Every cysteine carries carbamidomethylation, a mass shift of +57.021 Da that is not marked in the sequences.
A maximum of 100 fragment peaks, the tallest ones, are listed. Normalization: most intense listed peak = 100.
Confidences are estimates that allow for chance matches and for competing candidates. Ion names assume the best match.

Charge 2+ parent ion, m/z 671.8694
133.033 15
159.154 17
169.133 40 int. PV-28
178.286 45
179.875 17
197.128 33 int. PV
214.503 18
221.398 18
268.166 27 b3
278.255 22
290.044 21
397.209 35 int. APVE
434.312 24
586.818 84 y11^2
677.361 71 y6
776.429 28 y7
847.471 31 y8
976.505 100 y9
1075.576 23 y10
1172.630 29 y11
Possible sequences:
1. VAPVEAVTISSNR | 99%
Chemical formula: C57H99N17O20
Calculated monoisotopic mass: 1341.7252 Da
Share of listed intensity explained: 72%
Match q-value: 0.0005
Neutral mass: 1341.724 Da
Order not shown by the fragments: V1-A2, T8-R13

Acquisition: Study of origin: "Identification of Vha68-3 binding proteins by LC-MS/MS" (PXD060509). The sample was prepared from Drosophila melanogaster. The sample: strain: S2 cell line; material: cells; extract: anti-HA immunoprecipitate, in-gel digest. Cleaved with trypsin. The peptides were measured on Orbitrap Fusion Lumos. The software merged each recognised isotope cluster into one peak at charge 1.